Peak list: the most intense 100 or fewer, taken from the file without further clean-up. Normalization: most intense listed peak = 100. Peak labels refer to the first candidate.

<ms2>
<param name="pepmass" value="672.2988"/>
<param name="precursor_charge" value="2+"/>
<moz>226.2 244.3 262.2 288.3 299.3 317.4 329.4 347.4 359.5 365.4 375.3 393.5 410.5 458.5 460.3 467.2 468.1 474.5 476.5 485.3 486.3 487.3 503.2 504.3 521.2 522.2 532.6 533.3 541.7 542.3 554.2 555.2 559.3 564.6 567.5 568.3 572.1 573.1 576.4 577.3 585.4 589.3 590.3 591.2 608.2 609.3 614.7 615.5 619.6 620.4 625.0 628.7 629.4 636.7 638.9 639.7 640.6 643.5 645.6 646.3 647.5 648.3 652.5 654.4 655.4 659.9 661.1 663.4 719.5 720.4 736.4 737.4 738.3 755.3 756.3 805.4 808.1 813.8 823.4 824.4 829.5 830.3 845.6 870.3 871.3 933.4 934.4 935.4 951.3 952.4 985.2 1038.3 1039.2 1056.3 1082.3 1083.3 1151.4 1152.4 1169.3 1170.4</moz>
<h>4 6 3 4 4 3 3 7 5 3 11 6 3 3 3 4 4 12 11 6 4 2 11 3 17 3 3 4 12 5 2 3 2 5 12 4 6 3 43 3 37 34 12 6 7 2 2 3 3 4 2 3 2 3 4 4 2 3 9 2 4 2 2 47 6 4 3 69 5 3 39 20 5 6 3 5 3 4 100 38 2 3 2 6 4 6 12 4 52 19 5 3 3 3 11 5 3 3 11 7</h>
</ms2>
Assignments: 288.3: y2, 474.5: y4, 589.3: y5, 736.4: y6, 823.4: y7, 951.3: y8, 476.5: y8²⁺, 1082.3: y9, 541.7: y9²⁺, 585.4: y10²⁺, 262.2: b3, 521.2: b5, 608.2: b6, 755.3: b7, 870.3: b8, 985.2: b9, 1056.3: b10, 805.4: y7-H2O, 933.4: y8-H2O, 934.4: y8-NH3, 576.4: y10-H2O²⁺, 375.3: b4-H2O, 503.2: b5-H2O, 1038.3: b10-H2O, 1169.3: b11 or y10, 663.4: precursor-H2O²⁺, 522.2: b5+i, 609.3: b6+i, 737.4: y6+i, 756.3: b7+i, 824.4: y7+i, 871.3: b8+i, 935.4: y8-NH3+i, 952.4: y8+i, 1083.3: y9+i
Suggested sequence: SSSMQSFDDALR - high, 99%
PTMs: none; Molecular formula: C54H86N16O22S; Cleavages seen: 9 of 11; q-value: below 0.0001; Source protein: Tumor protein D54 (BEMITA_LOCUS809, A0A9N9ZWY2); Protein positions: 352-363; Species: Bemisia tabaci; Observed mass: 1342.583 Da; Order not shown by the fragments: L11-R12

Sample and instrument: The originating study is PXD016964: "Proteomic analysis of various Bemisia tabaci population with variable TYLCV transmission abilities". Species: Bemisia tabaci. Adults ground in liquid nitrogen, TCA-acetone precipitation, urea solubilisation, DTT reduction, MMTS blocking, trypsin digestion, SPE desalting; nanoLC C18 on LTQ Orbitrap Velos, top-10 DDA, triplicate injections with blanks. Recorded for this sample: material: whole adult insects; medium: cotton seedlings. enzyme=trypsin. Analysis was carried out on LTQ Orbitrap Velos. Fragment masses are of low resolution, good to about 0.5 m/z.